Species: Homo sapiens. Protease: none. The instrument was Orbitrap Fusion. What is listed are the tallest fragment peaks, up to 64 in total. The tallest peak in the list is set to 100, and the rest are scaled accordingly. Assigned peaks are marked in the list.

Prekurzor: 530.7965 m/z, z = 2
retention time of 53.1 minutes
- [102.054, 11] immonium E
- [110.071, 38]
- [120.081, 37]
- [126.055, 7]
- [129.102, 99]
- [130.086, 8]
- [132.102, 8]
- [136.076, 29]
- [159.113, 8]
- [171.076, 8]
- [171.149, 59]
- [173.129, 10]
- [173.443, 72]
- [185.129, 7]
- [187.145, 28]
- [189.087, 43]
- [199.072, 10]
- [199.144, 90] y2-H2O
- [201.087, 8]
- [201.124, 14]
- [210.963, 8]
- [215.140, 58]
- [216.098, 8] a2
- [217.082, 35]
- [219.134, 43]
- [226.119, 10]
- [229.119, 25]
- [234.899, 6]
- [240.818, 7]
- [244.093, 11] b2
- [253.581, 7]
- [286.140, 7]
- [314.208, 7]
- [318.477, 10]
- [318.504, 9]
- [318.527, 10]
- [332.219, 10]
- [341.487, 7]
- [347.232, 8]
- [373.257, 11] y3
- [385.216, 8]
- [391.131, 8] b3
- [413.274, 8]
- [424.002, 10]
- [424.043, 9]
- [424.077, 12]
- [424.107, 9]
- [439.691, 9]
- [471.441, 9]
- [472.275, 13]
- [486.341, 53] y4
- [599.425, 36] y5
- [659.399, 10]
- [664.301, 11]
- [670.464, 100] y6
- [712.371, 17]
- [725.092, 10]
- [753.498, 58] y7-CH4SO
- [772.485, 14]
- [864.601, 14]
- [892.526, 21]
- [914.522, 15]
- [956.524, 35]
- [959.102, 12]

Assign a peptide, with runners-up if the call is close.
- NEM(ox)ALIRVV	99%

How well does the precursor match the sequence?
Expected m/z 530.7946; deviation +3.6 ppm.

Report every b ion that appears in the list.
b2 and b3.